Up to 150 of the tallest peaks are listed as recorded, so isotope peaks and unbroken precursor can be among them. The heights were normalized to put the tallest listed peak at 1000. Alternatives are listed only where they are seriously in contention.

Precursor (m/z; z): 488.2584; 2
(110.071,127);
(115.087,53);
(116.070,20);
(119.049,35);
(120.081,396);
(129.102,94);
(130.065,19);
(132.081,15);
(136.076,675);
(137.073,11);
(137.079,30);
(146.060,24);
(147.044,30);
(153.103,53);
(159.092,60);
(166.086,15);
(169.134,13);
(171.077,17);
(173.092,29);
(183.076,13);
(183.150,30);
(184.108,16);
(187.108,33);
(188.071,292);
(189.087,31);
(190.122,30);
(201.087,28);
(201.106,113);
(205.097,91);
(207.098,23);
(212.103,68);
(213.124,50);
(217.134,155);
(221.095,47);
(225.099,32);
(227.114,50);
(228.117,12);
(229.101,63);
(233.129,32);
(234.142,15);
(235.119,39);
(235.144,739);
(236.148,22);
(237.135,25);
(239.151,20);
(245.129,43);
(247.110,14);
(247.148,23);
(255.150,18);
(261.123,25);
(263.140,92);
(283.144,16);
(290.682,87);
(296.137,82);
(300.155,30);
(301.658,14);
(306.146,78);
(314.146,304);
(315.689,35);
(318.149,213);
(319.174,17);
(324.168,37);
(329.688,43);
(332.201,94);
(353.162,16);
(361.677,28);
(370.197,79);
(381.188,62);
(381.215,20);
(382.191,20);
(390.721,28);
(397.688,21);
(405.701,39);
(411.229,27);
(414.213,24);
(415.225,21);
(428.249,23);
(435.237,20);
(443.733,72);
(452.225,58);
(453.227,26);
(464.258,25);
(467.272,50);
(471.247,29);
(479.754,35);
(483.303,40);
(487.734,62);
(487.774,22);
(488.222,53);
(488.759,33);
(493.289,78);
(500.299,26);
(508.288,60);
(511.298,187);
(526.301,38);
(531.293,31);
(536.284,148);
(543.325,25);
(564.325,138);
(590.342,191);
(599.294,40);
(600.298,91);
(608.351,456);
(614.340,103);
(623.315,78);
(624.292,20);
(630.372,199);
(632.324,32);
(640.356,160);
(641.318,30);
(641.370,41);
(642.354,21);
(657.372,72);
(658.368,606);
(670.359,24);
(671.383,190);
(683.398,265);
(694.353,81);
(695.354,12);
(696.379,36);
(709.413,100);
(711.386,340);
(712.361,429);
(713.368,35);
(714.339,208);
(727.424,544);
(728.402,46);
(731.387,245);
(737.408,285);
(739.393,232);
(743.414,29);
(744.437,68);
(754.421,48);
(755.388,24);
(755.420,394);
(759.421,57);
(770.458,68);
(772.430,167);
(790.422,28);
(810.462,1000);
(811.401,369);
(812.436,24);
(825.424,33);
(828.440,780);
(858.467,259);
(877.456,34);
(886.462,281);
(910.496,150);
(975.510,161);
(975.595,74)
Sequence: FPVRGTPMA
Reliability: confident
Formula: C44H70N12O11S | Calculated monoisotopic mass: 974.5008 Da | Mass error: +1.5 ppm | Explained intensity: 35% | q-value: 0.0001 | From protein: Nuclear pore complex protein Nup133 (NUP133, Q8WUM0) | Protein positions: 627-635 | Protein's organism: Homo sapiens
Assigned peaks:
| m/z | ion |
|---|---|
| 221.095 | y2 |
| 318.149 | y3 |
| 632.324 | y6 |
| 731.387 | y7 |
| 828.440 | y8 |
| 245.129 | b2 |
| 500.299 | b4 |
| 658.368 | b6 |
| 329.688 | b6++ |
| 755.420 | b7 |
| 886.462 | b8 |
| 443.733 | b8++ |
| 640.356 | b6-H2O |
| 737.408 | b7-H2O |
| 217.134 | a2 |
| 630.372 | a6 |
| 727.424 | a7 |
| 858.467 | a8 |
| 975.510 | parent |
| 511.298 | internal-PVRGT |
| 608.351 | internal-PVRGTP |
| 120.081 | F immonium |
Further peaks fit a co-eluting peptide: YPNFAGPHA [z=2] - y2 227.114, b2 261.123, y3 324.168, y4 381.188, y5 452.225, y6 599.294

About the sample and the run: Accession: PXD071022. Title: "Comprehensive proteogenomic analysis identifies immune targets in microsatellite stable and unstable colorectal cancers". Source organism: Homo sapiens. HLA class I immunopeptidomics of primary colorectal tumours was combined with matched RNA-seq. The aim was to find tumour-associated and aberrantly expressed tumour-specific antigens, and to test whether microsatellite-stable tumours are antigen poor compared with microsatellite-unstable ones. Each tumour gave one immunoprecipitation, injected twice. Conditions of this sample: material: primary tumor tissue (colon); clinical group: colorectal adenocarcinoma; extract: HLA class I peptides (W6/32 immunoprecipitation). Measurement was carried out with no protease digestion. The instrument in this experiment was Orbitrap Ascend.